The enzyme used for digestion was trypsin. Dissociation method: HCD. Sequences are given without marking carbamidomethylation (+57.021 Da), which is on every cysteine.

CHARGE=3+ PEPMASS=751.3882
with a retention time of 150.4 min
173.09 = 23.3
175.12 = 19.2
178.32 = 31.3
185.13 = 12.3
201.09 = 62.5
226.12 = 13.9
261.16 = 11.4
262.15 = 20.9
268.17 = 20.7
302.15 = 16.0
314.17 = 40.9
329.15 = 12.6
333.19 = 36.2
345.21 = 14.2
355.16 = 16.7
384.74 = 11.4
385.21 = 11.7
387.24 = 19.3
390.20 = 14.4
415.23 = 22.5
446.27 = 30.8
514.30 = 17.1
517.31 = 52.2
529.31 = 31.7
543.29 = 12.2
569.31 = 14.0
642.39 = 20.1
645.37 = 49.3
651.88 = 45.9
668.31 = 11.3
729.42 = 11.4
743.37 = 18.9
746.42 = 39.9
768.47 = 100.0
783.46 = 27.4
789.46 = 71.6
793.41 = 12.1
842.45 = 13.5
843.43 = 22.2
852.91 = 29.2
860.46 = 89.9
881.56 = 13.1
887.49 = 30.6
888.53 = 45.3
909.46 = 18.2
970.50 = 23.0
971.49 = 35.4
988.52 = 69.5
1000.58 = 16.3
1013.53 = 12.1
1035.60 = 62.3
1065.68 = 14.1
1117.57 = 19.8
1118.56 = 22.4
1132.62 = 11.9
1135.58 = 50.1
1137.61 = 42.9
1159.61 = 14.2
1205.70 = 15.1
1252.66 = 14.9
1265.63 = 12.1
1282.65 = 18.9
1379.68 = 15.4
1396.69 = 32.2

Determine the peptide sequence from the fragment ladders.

From precursor m/z 751.3882 and charge 3+, the neutral mass comes to 2251.143 Da.

y series from the C-terminal end, starting value H2O + H+ (19.018):
y1 175.12: +156.10 = R
y2 262.15: +87.03 = S
y3 333.19: +71.04 = A
y4 446.27: +113.08 = L/I
y5 517.31: +71.04 = A
y6 645.37: +128.06 = Q
y7 746.42: +101.05 = T
y8 860.46: +114.04 = N
y9 988.52: +128.06 = Q
y10 1135.58: +147.06 = F
y11 1282.65: +147.07 = F
y12 1396.69: +114.04 = N
From the last y ion to the intact peptide (MH+): 855.46 = a stretch of undetermined residues

b ladder from the N-terminus, baseline proton = 1.007:
b2 201.09: +200.08 = perhaps A + E (order unknown)
b3 314.17: +113.08 = L/I
b4 385.21: +71.04 = A
b? 743.37: +358.16 = a stretch of undetermined residues
b? 970.50: +227.13 = perhaps A + R, or L/I + N, or Q + V (order unknown)
b? 1117.57: +147.07 = F

Across the two ladders, b 743.37 to the complement of y 1396.69: 113.10 = L/I

Putting the steps together: {200.08}LA{358.16}LNFFQNTQALASR. This is not a full sequence. Any L could be I.

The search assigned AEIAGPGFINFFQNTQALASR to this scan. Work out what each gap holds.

200.08 = AE (calculated 200.080)
358.16 = GPGF (calculated 358.164)
Calculated mass 2251.139 Da; observed 2251.143 Da.

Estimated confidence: 0.90
Other possibilities: AEIAGPGFLNFFQNTQALASR (confidence 0.10)
Fragment assignments (top candidate):
mz,ion
173.09,a2
175.12,y1
185.13,internal-IA
201.09,b2
226.12,internal-AGP
261.16,internal-FI
262.15,y2
302.15,internal-PGF
314.17,b3
333.19,y3
385.21,b4
415.23,internal-PGFI
446.27,y4
517.31,y5
645.37,y6
743.37,b8
746.42,y7
842.45,y8-18
843.43,y8-17
860.46,y8
970.50,b10
971.49,y9-17
988.52,y9
1117.57,b11
1118.56,y10-17
1135.58,y10
1265.63,y11-17
1282.65,y11
1379.68,y12-17
1396.69,y12